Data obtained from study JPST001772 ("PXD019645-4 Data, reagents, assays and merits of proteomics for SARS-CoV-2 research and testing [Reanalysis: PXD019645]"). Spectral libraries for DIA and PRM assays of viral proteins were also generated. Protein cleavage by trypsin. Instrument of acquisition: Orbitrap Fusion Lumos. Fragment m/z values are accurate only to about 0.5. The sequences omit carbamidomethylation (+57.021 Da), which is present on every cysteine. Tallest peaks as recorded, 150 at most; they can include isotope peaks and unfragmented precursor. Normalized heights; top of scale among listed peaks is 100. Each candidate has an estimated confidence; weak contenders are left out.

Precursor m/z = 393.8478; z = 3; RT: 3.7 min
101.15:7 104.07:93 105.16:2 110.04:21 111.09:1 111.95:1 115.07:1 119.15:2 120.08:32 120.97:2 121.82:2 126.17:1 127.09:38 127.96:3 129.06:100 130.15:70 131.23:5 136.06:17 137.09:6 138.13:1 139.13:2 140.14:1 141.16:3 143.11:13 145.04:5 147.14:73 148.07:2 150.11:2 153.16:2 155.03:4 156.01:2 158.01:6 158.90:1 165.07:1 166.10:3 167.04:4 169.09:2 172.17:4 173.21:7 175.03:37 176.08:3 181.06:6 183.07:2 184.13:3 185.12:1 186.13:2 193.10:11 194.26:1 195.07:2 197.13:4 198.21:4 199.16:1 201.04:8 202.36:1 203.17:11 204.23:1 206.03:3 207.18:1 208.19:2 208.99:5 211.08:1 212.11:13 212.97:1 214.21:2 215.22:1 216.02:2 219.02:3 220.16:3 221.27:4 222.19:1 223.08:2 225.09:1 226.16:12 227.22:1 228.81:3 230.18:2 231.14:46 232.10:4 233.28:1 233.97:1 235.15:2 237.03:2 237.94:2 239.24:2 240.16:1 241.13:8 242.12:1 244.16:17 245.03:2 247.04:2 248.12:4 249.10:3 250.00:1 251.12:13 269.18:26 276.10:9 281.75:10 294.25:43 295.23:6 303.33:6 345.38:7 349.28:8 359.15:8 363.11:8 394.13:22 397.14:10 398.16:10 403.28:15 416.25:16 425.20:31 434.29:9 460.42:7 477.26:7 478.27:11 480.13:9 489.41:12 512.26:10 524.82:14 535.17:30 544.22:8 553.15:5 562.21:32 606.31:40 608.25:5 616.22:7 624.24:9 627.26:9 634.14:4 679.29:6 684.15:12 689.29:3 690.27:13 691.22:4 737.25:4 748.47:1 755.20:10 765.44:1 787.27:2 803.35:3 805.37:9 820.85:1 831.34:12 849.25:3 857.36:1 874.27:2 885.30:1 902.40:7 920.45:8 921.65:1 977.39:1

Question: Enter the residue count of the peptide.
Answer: Peptide length = 10 residues.

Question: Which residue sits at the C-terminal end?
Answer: That is lysine (K).

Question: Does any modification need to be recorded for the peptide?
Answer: No modifications to list.

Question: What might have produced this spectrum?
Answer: MAGDDKHMFK
Confidence in the match: near certain, 99%
Competing matches: none in contention

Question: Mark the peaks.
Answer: 104.07 (immonium M), 110.04 (immonium H), 120.08 (immonium F), 129.06 (y1-H2O), 147.14 (y1), 175.03 (a2), 203.17 (b2), 231.14 (y5^3), 269.18 (y6^3), 276.10 (y2-H2O), 281.75 (y4^2), 294.25 (y2), 403.28 (y6^2), 425.20 (y3), 489.41 (y8^2), 524.82 (y9^2), 544.22 (y4-H2O), 562.21 (y4), 690.27 (y5), 691.22 (y5 M+1), 755.20 (b7), 805.37 (y6), 920.45 (y7), 921.65 (y7 M+1)

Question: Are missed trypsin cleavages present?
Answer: Yes, 1; the enzyme did not cut after K6.

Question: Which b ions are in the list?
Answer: b2 and b7.